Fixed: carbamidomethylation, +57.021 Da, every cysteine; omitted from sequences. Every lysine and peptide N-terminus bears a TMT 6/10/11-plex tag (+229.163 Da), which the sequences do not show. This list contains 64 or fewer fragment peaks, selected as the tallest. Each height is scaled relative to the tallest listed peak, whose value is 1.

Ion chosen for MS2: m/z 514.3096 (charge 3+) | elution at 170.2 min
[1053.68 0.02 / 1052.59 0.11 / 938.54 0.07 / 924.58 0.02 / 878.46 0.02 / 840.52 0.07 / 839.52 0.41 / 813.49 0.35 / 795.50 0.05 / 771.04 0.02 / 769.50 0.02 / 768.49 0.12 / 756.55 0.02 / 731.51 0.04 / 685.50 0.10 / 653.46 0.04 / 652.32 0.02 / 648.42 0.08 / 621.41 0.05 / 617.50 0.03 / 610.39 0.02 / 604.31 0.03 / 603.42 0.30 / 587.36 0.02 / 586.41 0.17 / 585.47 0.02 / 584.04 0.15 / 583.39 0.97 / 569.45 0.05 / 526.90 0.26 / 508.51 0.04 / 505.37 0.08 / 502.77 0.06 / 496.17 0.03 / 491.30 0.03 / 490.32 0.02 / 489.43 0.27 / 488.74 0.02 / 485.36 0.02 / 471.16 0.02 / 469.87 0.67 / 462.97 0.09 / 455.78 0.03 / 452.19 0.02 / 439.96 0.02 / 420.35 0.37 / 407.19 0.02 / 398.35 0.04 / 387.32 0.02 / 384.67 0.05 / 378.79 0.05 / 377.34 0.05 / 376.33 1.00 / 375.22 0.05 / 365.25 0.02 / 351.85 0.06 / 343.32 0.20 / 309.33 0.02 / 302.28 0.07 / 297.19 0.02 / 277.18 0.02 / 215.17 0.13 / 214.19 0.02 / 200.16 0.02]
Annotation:
y1: 376.33
y2: 489.43
y3: 603.42
y3(2+): 302.28
y4(2+): 351.85
b3: 621.41
b4: 768.49
b4(2+): 384.67
b5: 839.52
b5(2+): 420.35
b6: 938.54
b6(2+): 469.87
b7: 1052.59
b7(2+): 526.90
b8(2+): 583.39
y3-H2O: 585.47
y3-NH3: 586.41
y4-NH3: 685.50
y1+i: 377.34
y3-NH3+i: 587.36
y3+i: 604.31
b4+i: 769.50
b5+i: 840.52
b7+i: 1053.68
Proposed sequence: DYLFAVNIK
Assignment confidence: very high
Next best: none
Chemical formula: C68[13C]8H119N13[15N]2O18
Calculated monoisotopic mass: 1539.9067 Da
Bond coverage: 6 of 8
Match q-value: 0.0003
Protein's organism: Homo sapiens
Neutral mass: 1539.907 Da
Order not shown by the fragments: D1-L3

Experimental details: Derived from Homo sapiens. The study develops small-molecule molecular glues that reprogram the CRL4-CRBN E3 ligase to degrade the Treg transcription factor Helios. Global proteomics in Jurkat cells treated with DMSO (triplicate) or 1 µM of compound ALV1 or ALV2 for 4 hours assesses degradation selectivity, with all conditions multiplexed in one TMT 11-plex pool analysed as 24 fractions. The sample: run type: fraction series; strain: Jurkat; material: cells; health: T-cell acute lymphoblastic leukemia cell line; time: 4 hours; tmt channels: vehicle (DMSO) x3, ALV1 1 µM, ALV2 1 µM; fraction: 22. The digesting enzyme was trypsin. Instrument: Orbitrap Fusion Lumos (fragmentation by CID). Fragments were measured at unit resolution, so match them within 0.5 m/z.